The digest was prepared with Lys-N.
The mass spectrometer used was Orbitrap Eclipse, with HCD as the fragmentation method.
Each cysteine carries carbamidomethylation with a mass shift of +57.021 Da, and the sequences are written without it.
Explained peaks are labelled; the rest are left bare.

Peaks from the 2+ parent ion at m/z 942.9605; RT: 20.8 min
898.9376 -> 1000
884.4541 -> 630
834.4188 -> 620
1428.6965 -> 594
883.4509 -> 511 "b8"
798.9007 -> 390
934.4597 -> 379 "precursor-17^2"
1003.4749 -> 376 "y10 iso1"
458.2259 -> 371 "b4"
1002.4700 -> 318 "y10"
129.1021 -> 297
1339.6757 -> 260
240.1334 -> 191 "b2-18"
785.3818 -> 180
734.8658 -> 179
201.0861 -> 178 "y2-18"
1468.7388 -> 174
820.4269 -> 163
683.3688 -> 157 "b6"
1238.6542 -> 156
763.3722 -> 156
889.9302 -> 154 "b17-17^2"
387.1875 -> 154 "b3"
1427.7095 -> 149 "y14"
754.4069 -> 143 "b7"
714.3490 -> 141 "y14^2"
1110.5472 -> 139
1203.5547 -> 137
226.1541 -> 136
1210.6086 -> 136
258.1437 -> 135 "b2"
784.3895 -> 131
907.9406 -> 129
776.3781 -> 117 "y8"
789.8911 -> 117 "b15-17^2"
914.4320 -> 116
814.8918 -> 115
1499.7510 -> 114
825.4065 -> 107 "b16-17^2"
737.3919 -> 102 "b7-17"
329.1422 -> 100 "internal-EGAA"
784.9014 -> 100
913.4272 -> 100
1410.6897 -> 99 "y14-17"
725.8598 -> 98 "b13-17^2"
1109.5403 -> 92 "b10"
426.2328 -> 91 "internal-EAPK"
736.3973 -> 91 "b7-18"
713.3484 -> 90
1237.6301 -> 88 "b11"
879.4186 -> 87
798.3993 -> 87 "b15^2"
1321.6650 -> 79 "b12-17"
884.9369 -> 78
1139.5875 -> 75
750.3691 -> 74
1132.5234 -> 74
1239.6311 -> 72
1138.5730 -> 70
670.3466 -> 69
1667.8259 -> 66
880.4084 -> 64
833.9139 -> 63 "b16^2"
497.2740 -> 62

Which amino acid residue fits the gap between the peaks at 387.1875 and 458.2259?
Observed difference: 71.0384. Matching residue: alanine (A). Residue mass: 71.0371.

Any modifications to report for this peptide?
Nope.

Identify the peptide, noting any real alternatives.
KEEAPKAEPEKTEGAAEA [99%]